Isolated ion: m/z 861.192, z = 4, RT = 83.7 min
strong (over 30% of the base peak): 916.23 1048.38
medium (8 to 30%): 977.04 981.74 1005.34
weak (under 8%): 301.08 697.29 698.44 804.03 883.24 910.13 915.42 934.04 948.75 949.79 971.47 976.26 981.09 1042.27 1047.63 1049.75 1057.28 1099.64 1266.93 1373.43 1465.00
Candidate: TIPDKQLAAVFHTHGGPENVKFEEVPVAEPGQ
Posterior probability: 60%
Other possibilities: another sequence or form 40%
Observed mass: 3440.739 Da
Fragment annotation: 301.08 = y3 | 697.29 = y7 | 698.44 = y7 isotope | 916.23 = b25+++ | 1005.34 = b28+++ | 1099.64 = b31+++

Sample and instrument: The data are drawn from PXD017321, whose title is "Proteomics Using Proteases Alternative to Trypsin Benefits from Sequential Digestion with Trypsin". The sample comes from Schizosaccharomyces pombe OY26. Sample conditions: strain: oy26; material: whole cell lysate; extract: in-gel digest with AspN. Protease for the digest: Asp-N. The spectra come from LTQ Orbitrap Elite, and fragmentation was by CID. Low-resolution MS/MS; allow 0.5 m/z on fragment masses.